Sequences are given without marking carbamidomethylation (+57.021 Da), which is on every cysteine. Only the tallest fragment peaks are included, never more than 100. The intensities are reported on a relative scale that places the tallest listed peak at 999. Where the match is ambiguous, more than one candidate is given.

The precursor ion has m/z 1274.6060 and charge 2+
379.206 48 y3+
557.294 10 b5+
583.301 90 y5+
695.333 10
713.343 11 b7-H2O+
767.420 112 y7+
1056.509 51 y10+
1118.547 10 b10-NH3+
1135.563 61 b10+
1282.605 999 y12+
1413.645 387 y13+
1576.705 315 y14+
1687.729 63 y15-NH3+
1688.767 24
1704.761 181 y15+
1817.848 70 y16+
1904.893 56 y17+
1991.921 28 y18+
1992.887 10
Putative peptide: LTLNDSSLQYMPESSDALGFGFR
Estimated probability: 0.99
Elemental formula: C112H170N28O38S
Calculated mass: 2547.1952 Da
Error: +0.9 ppm
Intensity explained: 98%
Species: Pseudomonas putida

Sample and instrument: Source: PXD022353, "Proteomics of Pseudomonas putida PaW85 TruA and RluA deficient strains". The sample analysed here came from Pseudomonas putida KT2440. The sample: strain: PaW85 (KT2440 isogenic); material: whole cells; genotype: rluA deletion; medium: M9 glucose + casamino acids; time: mid-log phase. Digested with trypsin. Note that the instrument was LTQ Orbitrap XL.